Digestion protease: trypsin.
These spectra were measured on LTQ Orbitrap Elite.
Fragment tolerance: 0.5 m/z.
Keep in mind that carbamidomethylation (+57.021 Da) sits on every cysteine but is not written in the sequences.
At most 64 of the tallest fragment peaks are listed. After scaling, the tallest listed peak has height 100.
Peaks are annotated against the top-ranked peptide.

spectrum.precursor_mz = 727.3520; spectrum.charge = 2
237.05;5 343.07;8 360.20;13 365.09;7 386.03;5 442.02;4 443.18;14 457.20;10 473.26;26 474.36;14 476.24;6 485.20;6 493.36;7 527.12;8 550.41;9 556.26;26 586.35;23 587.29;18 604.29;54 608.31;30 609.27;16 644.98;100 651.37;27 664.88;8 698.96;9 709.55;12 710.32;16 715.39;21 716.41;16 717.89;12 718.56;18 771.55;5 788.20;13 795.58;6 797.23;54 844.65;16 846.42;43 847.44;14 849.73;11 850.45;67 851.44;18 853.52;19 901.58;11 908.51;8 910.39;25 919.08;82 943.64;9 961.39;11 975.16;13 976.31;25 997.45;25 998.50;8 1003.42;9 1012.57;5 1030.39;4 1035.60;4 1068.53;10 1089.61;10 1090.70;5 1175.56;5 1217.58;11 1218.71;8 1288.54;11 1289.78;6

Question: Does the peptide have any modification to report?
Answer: None to report.

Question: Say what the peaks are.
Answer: y2 at 237.05 | y3 at 365.09 | y4 at 493.36 | y5 at 608.31 | y7 at 850.45 | y8 at 997.45 | y9 at 1068.53 | b5 at 457.20 | b6 at 604.29 | b8 at 846.42 | b9 at 961.39 | b10 at 1089.61 | b11 at 1217.58 | b12 at 1288.54 | y4-NH3 at 476.24 | b6-H2O at 586.35 | b7-H2O at 715.39 | precursor-H2O^2+ at 718.56 | b8 M+1 at 847.44 | y7 M+1 at 851.44 | y8 M+1 at 998.50 | b10 M+1 at 1090.70 | b11 M+1 at 1218.71

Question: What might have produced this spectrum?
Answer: GLSQAFELDQQAF - near certain

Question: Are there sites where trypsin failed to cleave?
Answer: None present.